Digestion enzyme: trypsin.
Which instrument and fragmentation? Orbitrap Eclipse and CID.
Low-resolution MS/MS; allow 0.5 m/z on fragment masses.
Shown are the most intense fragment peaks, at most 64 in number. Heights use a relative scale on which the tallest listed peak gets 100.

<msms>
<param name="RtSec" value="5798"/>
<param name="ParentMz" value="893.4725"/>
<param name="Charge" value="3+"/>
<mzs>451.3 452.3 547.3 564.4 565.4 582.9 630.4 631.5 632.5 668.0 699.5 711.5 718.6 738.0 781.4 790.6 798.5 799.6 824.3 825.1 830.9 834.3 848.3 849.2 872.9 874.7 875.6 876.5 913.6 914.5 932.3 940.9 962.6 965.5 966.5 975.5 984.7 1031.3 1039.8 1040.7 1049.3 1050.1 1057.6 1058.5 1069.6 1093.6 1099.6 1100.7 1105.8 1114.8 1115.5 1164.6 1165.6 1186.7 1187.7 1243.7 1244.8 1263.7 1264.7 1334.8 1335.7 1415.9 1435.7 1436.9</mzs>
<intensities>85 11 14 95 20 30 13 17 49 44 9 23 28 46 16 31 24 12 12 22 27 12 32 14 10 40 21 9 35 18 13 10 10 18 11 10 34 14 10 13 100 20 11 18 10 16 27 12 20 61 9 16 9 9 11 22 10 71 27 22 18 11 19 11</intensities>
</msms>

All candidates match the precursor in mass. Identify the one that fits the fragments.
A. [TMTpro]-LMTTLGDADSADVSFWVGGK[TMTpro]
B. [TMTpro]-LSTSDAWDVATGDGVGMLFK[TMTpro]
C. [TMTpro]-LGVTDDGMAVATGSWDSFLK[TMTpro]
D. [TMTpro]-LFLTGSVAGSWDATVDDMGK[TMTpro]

Choice C, [TMTpro]-LGVTDDGMAVATGSWDSFLK[TMTpro].

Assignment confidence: almost certain
Peak identities:
451.3	y(1)
452.3	y(1) 13C
547.3	b(8)++ or y(2)-NH3
564.4	y(2)
565.4	y(2) 13C
582.9	b(9)++
632.5	b(10)++
668.0	b(11)++
711.5	y(3)
718.6	b(12)++
738.0	b(13)-H2O++
781.4	b(14)-H2O++ or y(4)-NH3
790.6	b(14)++ or b(5)
798.5	y(4)
799.6	y(4) 13C
874.7	b(15)-H2O++
913.6	y(5)
914.5	y(5) 13C
940.9	b(16)++
962.6	b(7)
975.5	b(17)-H2O++
984.7	b(17)++
1049.3	b(18)-H2O++
1058.5	b(18)++
1093.6	b(8)
1099.6	y(6)
1100.7	y(6) 13C
1105.8	b(19)-H2O++
1114.8	b(19)++
1164.6	b(9)
1165.6	b(9) 13C
1186.7	y(7)
1243.7	y(8)
1244.8	y(8) 13C
1263.7	b(10)
1264.7	b(10) 13C
1334.8	b(11)
1335.7	b(11) 13C
1415.9	y(10)
1435.7	b(12)
1436.9	b(12) 13C